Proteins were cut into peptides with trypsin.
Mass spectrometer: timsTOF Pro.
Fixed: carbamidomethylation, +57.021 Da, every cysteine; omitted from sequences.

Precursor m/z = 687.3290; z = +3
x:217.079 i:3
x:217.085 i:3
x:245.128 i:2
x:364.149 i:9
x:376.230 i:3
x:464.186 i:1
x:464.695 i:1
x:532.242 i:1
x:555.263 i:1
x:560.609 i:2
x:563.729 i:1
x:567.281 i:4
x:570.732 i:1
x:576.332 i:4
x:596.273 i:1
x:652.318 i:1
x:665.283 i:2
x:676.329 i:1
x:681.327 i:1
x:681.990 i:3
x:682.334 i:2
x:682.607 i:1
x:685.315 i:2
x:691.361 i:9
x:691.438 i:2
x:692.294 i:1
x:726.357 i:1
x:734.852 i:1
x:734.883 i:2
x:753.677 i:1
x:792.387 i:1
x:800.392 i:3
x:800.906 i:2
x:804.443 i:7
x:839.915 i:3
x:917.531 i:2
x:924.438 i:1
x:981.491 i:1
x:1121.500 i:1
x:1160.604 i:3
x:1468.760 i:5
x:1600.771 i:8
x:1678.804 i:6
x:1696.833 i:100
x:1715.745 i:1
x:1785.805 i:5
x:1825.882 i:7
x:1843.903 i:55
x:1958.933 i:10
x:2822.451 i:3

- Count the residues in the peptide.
  18 residues.

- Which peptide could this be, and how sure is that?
  #1 TDFPMGNHQDLIDSITQK 0.99

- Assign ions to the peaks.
  576.332 y5; 691.361 y6 +D; 804.443 y7 +I; 917.531 y8 +L; 1160.604 y10 +QD; 1468.760 y13 +GNH; 734.883 y13++; 800.392 y14++ +M; 1696.833 y15 +P; 1843.903 y16 +F; 1958.933 y17 +D; 217.079 b2 +TD; 364.149 b3 +F; 685.315 b12++; 1785.805 b16; 726.357 y13-NH3++; 1678.804 y15-H2O; 839.915 y15-H2O++; 1825.882 y16-H2O; 681.327 precursor-H2O+++; 245.128 FP internal; 665.283 PMGNHQ internal

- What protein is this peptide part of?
  Zn-dependent hydrolase, glyoxalase II family (CCNA_01241, A0A0H3C7G9), residues 167 to 184.

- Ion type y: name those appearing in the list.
  y5, y6, y7, y8, y10, y13, y14, y15, y16 and y17.